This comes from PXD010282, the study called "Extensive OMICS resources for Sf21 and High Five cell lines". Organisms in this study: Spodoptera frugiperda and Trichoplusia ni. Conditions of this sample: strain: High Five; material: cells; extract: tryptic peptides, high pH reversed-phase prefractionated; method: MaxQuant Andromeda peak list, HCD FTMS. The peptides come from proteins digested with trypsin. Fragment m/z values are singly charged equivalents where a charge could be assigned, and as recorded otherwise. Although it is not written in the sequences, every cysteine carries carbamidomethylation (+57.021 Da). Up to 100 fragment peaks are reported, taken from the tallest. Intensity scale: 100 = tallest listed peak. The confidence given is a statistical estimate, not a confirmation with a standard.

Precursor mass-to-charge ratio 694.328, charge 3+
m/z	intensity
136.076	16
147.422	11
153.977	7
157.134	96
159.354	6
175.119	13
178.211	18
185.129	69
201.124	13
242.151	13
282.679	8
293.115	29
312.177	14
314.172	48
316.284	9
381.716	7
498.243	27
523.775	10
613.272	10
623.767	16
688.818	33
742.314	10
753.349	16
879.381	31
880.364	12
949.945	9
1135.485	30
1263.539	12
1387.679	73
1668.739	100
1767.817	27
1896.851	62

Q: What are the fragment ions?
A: 1668.74 = y(13), 157.13 = a(2), 185.13 = b(2), 1896.85 = y(15), 314.17 = b(3), 688.82 = y(11)++, 879.38 = y(7), 1135.49 = y(9), 293.12 = int(YE), 498.24 = y(4), 1767.82 = y(14), 623.77 = y(10)-NH3++, 753.35 = y(12)++, 136.08 = immonium Y, 312.18 = y(2), 175.12 = y(1), 242.15 = int(IQ), 1263.54 = y(10), 742.31 = y(6), 613.27 = y(5)

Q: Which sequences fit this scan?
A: AIEVYEIQQQHEDGEHR [confident]